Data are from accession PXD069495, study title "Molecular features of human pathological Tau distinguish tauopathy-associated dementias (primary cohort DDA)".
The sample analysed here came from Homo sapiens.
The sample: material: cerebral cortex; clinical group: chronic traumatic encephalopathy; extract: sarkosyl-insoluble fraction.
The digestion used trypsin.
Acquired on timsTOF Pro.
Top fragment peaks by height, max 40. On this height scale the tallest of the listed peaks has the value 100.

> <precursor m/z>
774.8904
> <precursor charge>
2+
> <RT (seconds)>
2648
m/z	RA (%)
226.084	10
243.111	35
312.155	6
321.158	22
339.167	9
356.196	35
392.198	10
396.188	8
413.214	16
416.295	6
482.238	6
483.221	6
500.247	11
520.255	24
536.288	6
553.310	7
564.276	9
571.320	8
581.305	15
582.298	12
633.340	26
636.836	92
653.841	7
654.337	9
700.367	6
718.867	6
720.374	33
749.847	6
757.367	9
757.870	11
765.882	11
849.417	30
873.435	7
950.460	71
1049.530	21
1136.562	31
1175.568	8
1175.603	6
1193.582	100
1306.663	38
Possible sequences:
1. NQIGSVTESIQAC(+71.04)K: possible
2. NQIGSVTESLQAC(+71.04)K: possible
The sequence fits with Ile and with Leu.
Observed mass: 1547.766 Da
Matched peaks for the leading candidate: 1193.582 = y11+; 950.460 = y8+; 1306.663 = y12+; 356.196 = b3+; 243.111 = b2+; 720.374 = y6+; 1136.562 = y10+; 849.417 = y7+; 633.340 = y5+; 520.255 = y4+; 321.158 = y2+; 1049.530 = y9+; 413.214 = b4+; 581.305 = b6-H2O+; 582.298 = b6-NH3+; 500.247 = b5+; 765.882 = precursor-H2O++; 226.084 = b2-NH3+; 392.198 = y3+; 339.167 = b3-NH3+; 654.337 = y12++ 13C; 396.188 = b4-NH3+; 1175.568 = y11-H2O+; 653.841 = y12++; 700.367 = b7+; 483.221 = b5-NH3+; 482.238 = b5-H2O+